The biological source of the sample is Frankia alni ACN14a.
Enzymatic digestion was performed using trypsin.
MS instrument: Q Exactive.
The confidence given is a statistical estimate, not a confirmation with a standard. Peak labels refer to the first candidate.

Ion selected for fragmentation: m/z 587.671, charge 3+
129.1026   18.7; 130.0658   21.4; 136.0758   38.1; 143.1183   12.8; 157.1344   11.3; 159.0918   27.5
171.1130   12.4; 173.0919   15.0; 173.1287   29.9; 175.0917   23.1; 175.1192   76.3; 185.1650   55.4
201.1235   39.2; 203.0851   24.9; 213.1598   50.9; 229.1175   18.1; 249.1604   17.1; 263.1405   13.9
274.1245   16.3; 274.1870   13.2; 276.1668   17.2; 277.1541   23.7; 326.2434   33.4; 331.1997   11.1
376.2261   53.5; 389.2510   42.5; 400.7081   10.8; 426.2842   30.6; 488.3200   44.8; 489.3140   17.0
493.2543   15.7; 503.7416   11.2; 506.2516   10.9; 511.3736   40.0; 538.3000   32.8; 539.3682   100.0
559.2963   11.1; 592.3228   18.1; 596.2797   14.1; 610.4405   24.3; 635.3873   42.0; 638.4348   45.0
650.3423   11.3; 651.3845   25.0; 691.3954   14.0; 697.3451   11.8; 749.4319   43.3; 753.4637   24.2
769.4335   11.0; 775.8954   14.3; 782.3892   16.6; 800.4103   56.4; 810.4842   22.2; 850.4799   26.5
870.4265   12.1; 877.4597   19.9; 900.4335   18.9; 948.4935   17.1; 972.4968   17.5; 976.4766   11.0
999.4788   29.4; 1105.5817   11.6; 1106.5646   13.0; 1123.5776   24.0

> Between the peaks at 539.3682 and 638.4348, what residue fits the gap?
The difference is 99.0666, which corresponds to valine (V), residue mass 99.0684.

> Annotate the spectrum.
[(175.1192, "y1 +R"), (276.1668, "y2 +T"), (389.2510, "y3 +L"), (488.3200, "y4 +V"), (635.3873, "y5 +F"), (749.4319, "y6 +N"), (850.4799, "y7 +T"), (1123.5776, "y10 +N[+0.9840]GT"), (426.2842, "b4"), (539.3682, "b5 +I"), (638.4348, "b6 +V"), (753.4637, "b7 +N[+0.9840]"), (810.4842, "b8 +G"), (511.3736, "a5"), (610.4405, "a6")]

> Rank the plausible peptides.
RVLGIVN[+0.9840]GTTNFVLTR (99%)

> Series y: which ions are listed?
y1, y2, y3, y4, y5, y6, y7 and y10.

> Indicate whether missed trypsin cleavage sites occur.
1 (after R1).

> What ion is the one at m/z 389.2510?
The identity of the m/z 389.2510 peak is y3: the last 3 residues (LTR), charge 1+.